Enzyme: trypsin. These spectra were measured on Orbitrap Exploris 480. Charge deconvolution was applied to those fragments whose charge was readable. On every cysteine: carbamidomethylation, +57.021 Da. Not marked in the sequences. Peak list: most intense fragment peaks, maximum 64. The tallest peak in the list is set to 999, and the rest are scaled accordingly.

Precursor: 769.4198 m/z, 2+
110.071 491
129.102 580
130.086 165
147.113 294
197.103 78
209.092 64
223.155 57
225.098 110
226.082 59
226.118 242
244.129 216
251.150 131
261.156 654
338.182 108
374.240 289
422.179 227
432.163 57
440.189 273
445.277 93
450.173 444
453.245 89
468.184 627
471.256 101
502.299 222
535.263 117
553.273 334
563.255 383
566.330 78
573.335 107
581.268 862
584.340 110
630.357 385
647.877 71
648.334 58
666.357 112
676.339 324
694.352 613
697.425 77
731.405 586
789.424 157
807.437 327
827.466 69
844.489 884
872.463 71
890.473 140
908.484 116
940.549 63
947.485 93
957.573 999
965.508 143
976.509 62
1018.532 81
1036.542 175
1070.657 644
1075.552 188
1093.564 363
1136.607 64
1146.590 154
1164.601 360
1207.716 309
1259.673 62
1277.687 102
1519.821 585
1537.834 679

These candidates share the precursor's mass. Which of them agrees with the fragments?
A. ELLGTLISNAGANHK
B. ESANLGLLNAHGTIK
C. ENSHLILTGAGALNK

C; ENSHLILTGAGALNK. Looking at matched b and y ions, we get 1 for A, 1 for B and 23 for C.

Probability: 0.99
Peaks accounted for:
y(1): 147.113
y(2): 261.156
y(3): 374.240
y(4): 445.277
y(5): 502.299
y(6): 573.335
y(7): 630.357
y(8): 731.405
y(9): 844.489
y(10): 957.573
y(11): 1070.657
y(12): 1207.716
y(13)²⁺: 647.877
b(4): 468.184
b(5): 581.268
b(6): 694.352
b(7): 807.437
b(8): 908.484
b(9): 965.508
b(10): 1036.542
b(11): 1093.564
b(12): 1164.601
b(13): 1277.687
y(1)-H2O: 129.102
y(1)-NH3: 130.086
y(2)-NH3: 244.129
y(9)-NH3: 827.466
y(10)-NH3: 940.549
b(2)-H2O: 226.082
b(4)-H2O: 450.173
b(5)-H2O: 563.255
b(6)-H2O: 676.339
b(7)-H2O: 789.424
b(8)-H2O: 890.473
b(10)-H2O: 1018.532
b(11)-H2O: 1075.552
b(12)-H2O: 1146.590
b(13)-H2O: 1259.673
a(4): 440.189
a(5): 553.273
a(6): 666.357
a(12): 1136.607
p: 1537.834
internal-SH-CO: 197.103
internal-HL-CO: 223.155
internal-SH: 225.098
internal-HL: 251.150
internal-SHL: 338.182
immonium H: 110.071